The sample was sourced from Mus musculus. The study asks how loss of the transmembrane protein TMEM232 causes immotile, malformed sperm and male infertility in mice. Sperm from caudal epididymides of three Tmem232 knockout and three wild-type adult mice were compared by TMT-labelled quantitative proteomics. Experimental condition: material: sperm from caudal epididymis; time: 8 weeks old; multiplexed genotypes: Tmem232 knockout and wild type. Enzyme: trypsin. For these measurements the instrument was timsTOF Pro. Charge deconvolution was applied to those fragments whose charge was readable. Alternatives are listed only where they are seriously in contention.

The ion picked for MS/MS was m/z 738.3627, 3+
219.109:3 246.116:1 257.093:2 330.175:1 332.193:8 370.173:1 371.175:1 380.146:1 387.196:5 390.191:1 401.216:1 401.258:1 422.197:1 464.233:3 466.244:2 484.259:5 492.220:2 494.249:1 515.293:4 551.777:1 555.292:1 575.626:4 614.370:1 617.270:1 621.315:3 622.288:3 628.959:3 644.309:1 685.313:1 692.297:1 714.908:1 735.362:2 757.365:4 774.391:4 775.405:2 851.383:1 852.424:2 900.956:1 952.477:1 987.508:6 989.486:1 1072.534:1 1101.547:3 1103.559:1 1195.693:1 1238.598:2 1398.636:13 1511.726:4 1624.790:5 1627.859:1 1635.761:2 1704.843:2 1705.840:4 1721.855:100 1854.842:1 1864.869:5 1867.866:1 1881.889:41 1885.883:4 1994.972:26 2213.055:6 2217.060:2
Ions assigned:
mz,ion
387.196,y(3) +PDR
515.293,y(4) +K
614.370,y(5) +V
774.391,y(6) +C(cam)
987.508,y(9) +GGV
494.249,y(9)^2
1101.547,y(10) +N
1238.598,y(11) +H
1398.636,y(12) +C(cam)
1511.726,y(13) +I
1624.790,y(14) +L
1721.855,y(15) +P
1881.889,y(16) +C(cam)
1994.972,y(17) +L
219.109,b(2) +AF
332.193,b(3) +L
492.220,b(4) +C(cam)
370.173,y(3)-NH3
757.365,y(6)-NH3
1704.843,y(15)-NH3
852.424,y(15)-H2O^2
1864.869,y(16)-NH3
989.486,y(17)-NH3^2
464.233,a(4)
371.175,internal LC(cam)P
484.259,internal LC(cam)PL
621.315,internal PLIC(cam)H
735.362,internal PLIC(cam)HN
1705.840,y(15)-NH3 iso1
Putative peptide: AFLC(cam)PLIC(cam)HNGGVC(cam)VKPDR [almost certain, 99%]
Modified residues: carbamidomethylation on C4, carbamidomethylation on C8 and carbamidomethylation on C14; Formula: C95H153N29O26S3; Mass error: -1.9 ppm; Intensity explained: 82%; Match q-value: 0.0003; Measured neutral mass: 2212.066 Da